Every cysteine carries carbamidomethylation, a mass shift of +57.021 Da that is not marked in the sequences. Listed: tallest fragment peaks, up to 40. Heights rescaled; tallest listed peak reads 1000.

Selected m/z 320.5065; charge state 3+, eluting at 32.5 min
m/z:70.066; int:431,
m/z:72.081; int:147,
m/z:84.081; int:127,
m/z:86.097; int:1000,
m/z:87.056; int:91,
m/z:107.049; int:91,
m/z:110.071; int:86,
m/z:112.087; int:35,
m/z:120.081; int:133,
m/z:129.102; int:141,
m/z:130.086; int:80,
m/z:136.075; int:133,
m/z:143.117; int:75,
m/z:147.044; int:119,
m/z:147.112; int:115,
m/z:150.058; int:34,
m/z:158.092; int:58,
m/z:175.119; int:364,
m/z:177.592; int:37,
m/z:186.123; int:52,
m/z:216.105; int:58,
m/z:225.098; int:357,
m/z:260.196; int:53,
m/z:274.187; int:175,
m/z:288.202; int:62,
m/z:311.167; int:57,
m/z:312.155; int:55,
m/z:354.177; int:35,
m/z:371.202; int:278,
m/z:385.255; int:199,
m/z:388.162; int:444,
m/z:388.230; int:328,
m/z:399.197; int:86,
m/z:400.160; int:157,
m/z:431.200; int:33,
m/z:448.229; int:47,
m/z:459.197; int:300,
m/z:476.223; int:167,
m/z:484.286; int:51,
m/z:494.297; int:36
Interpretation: SHYALNVR
Reliability: 99%
Close rivals: none found
Mods: none
Molecular formula: C42H66N14O12
Precursor mass error: -0.8 ppm
Explained intensity: 61%
Bond coverage: 6 of 7
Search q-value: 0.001
Protein: Neuronal cell adhesion molecule (Nrcam, Q810U4)
Cleavage: one end was not made by the enzyme
Matched peaks:
m/z 86.097: immonium L/I
m/z 388.162: b3
m/z 175.119: y1
m/z 225.098: b2
m/z 388.230: y3
m/z 459.197: b4
m/z 371.202: y3-NH3
m/z 274.187: y2
m/z 72.081: immonium V
m/z 136.075: immonium Y
m/z 87.056: immonium N
m/z 110.071: immonium H
m/z 158.092: y1-NH3
m/z 484.286: y4-NH3
m/z 112.087: immonium R-NH3
m/z 431.200: a4

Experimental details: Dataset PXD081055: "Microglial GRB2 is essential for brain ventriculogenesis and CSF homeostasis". Taxon: Mus musculus. Conditions of this sample: material: whole brain; genotype: microglia-specific Grb2 knockout (Cx3cr1-Cre Grb2 fl/fl); health: hydrocephalus. Cleavage enzyme: trypsin. Spectra from Q Exactive Plus, fragmentation method HCD.